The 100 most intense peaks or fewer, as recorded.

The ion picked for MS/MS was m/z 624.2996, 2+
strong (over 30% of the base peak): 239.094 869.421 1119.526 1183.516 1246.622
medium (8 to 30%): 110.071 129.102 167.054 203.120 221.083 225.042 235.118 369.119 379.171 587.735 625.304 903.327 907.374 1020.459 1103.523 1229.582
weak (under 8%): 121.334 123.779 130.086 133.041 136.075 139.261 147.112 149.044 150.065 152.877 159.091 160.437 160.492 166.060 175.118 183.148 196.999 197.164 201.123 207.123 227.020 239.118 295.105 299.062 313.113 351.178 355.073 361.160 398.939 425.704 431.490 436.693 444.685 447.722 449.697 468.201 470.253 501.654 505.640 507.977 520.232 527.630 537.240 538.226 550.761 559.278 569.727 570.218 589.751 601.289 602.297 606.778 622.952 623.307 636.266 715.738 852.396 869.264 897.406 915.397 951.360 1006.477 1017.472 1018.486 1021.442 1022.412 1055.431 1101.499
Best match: GSPHPTSNHWK
Posterior probability: 0.99
Elemental formula: C55H78N18O16
Mass error: +0.3 ppm
Intensity explained: 22%
Protein's organism: Homo sapiens
Order taken from the database: G1-S2, P5-N8
Assigned peaks: imm(H) at 110.071, y1-H2O at 129.102, y1-NH3 at 130.086, y1 at 147.112, imm(W) at 159.091, a4 at 351.178, b4-H2O at 361.160, b4 at 379.171, b9-NH3++ at 449.697, y3 at 470.253, y7-NH3 at 852.396, y7 at 869.421, b9-H2O at 897.406, b9 at 915.397, y8 at 1006.477, b10 at 1101.499, y9 at 1103.523

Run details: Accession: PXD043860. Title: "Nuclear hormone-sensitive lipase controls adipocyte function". The material is from Homo sapiens. Digest: trypsin. Acquired on Q Exactive. Peaks come from MaxQuant's processed lists, in which most multiply charged fragments are given as 1+.